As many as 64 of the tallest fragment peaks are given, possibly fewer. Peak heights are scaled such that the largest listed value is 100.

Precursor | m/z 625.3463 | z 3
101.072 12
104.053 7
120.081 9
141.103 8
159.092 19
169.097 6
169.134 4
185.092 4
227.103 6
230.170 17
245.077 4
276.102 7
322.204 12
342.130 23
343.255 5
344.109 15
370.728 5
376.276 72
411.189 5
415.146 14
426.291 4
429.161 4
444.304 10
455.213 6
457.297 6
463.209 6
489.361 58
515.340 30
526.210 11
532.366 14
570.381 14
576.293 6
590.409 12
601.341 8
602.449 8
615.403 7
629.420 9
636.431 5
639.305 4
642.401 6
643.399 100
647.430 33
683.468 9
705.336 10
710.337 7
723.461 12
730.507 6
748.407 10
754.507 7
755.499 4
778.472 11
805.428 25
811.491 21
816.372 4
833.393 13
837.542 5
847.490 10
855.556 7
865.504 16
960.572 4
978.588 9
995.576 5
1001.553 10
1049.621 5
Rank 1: (+229.16)-VQLLATWQELC(+57.02)QR
Assignment confidence: good, 90%
PTMs: a TMT 6/10/11-plex tag on the N-terminus and carbamidomethylation on C11 | Chemical formula: C80[13C]4H137N22[15N]O23S | Monoisotopic mass: 1873.0083 Da | Bond coverage: 9 of 12 | From protein: Conserved oligomeric Golgi complex subunit 7 (Cog7, Q3T1G7) | Species: Rattus norvegicus | Residues the ladder does not order: V1-Q2, C11-R13
Peaks accounted for:
463.209 → y3
576.293 → y4
705.336 → y5
833.393 → y6
457.297 → b2
570.381 → b3
683.468 → b4
754.507 → b5
855.556 → b6
816.372 → y6-17
837.542 → b6-18
101.072 → imm. Q
159.092 → imm. W
230.170 → cleaved tag
Likely also present: (+229.16)-LTAQPAPSPEDLALSMGTIK(+229.16) (4+, m/z 625.36): y1 376.276, b2 444.304, y2 489.361, b3 515.340, y3 590.409, b4 643.399, y4 647.430, y5 778.472, b6 811.491, y6 865.504, y7 978.588, b8 995.576, y8 1049.621

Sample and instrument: Taxon: Rattus norvegicus. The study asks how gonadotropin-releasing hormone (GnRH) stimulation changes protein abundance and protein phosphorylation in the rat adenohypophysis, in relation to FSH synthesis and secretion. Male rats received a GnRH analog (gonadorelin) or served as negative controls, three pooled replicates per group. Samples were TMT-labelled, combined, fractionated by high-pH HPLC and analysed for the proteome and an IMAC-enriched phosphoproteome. The sample: material: adenohypophysis; multiplexed conditions: negative control and GnRH (gonadorelin) treated. The protein sample was treated with trypsin for digestion. Precursors were fragmented using HCD; instrument: Q Exactive HF.